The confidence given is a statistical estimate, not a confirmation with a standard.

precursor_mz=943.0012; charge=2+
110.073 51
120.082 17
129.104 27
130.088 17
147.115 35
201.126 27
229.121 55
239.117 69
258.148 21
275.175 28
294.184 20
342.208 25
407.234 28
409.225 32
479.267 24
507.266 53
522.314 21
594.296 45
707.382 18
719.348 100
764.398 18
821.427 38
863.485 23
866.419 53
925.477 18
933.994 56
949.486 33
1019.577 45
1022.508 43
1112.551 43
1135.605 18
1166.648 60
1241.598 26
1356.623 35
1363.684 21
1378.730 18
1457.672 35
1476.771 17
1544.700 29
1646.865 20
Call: HTGILNNLGVFPDTMQK
Reliability: 99%
Next best: none
Elemental formula: C83H133N23O25S | Theoretical neutral mass: 1883.9564 Da | Precursor mass error: +16.7 ppm
Annotation: immonium H 110.073 | immonium F 120.082 | y1-H2O 129.104 | y1-NH3 130.088 | y1 147.115 | b2 239.117 | y2-NH3 258.148 | y2 275.175 | b4 409.225 | y4 507.266 | b5 522.314 | y6 719.348 | b8 863.485 | y7 866.419 | precursor-H2O 2+ 933.994 | b10 1019.577 | y9 1022.508 | y10 1135.605 | b11 1166.648 | y12 1363.684 | b13 1378.730 | y13 1476.771 | y15 1646.865
Likely co-fragmented peptide: IDLSTDEYQNIDNAFK (2+, m/z 943.46): b2 229.121 | y2 294.184 | b3 342.208 | y4 479.267 | y5 594.296 | y6 707.382 | y7 821.427 | y8 949.486 | y9 1112.551 | y10 1241.598 | y11 1356.623 | y12 1457.672 | y13 1544.700

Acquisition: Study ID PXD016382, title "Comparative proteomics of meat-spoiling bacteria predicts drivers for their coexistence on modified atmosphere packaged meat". Experimental condition: material: bacterial cells; medium: meat simulation medium; time: exponential growth phase. For digestion, trypsin was used. Spectra were acquired by HCD fragmentation; the instrument was Q Exactive HF-X.